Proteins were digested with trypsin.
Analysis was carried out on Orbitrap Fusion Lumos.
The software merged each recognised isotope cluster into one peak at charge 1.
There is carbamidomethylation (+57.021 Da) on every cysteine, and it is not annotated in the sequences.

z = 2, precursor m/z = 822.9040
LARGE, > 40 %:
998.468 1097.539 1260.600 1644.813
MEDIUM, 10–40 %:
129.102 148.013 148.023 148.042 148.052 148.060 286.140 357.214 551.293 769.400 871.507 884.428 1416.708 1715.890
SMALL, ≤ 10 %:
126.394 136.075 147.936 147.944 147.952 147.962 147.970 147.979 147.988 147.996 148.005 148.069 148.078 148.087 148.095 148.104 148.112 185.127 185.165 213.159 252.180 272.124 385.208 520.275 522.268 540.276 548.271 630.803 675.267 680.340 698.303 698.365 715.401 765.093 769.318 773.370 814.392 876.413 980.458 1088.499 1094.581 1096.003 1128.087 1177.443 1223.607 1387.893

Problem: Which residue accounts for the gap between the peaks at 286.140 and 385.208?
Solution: A gap of 99.068 fits valine (V), residue mass 99.068.

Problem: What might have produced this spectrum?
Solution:
  LGDVYVNDAFGTAHR[+10.0083] - 99%

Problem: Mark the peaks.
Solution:
1644.813	precursor
998.468	y9
1260.600	y11
1097.539	y10
286.140	b3
884.428	y8
769.400	y7
357.214	a4
551.293	y5
680.340	y12++
630.803	y11++
814.392	precursor-NH3++
385.208	b4
876.413	b8
698.365	y6
136.075	imm(Y)
185.127	y1
548.271	b5
272.124	int. GDV
980.458	y9-H2O
520.275	a5